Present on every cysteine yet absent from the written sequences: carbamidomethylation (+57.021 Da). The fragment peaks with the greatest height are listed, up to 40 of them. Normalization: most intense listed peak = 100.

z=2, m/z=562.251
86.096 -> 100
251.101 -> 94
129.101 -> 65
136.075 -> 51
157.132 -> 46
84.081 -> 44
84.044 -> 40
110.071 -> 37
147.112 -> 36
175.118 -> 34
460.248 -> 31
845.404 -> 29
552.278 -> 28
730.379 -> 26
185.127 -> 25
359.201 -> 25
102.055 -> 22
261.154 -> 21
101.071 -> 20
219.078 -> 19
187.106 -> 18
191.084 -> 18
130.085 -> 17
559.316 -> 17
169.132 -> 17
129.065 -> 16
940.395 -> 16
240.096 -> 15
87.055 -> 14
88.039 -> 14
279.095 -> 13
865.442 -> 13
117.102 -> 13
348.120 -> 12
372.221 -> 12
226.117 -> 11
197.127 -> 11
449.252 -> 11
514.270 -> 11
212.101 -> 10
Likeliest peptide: DYDGNVTPSR (confidence 90%)
Modifications: none | Monoisotopic mass: 1122.4942 Da | Matched intensity: 33% | Backbone bonds with an ion: 6 of 9 | From protein: Erythrocyte membrane protein band 4.1 like 1 (EPB41L1, A0A671Z3M3) | Protein positions: 451-460 | Residues the ladder does not order: D1-Y2, G4-N5, P8-S9
Peak annotations:
86.096 -> 100 <?>
251.101 -> 94 <a2>
129.101 -> 65 <?>
136.075 -> 51 <immonium Y>
157.132 -> 46 <?>
84.081 -> 44 <?>
84.044 -> 40 <?>
110.071 -> 37 <?>
147.112 -> 36 <?>
175.118 -> 34 <y1>
460.248 -> 31 <y4>
845.404 -> 29 <y8>
552.278 -> 28 <?>
730.379 -> 26 <y7>
185.127 -> 25 <?>
359.201 -> 25 <y3>
102.055 -> 22 <?>
261.154 -> 21 <?>
101.071 -> 20 <?>
219.078 -> 19 <?>
187.106 -> 18 <?>
191.084 -> 18 <?>
130.085 -> 17 <?>
559.316 -> 17 <y5>
169.132 -> 17 <?>
129.065 -> 16 <?>
940.395 -> 16 <?>
240.096 -> 15 <?>
87.055 -> 14 <immonium N>
88.039 -> 14 <a1>
279.095 -> 13 <b2>
865.442 -> 13 <?>
117.102 -> 13 <?>
348.120 -> 12 <?>
372.221 -> 12 <?>
226.117 -> 11 <?>
197.127 -> 11 <?>
449.252 -> 11 <?>
514.270 -> 11 <?>
212.101 -> 10 <?>

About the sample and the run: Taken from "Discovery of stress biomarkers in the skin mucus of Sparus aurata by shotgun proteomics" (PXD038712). The biological source of the sample is Sparus aurata. Sample details: material: skin mucus; treatment: hypoxia. Protease for the digest: trypsin. Tandem mass spectra were obtained on Q Exactive.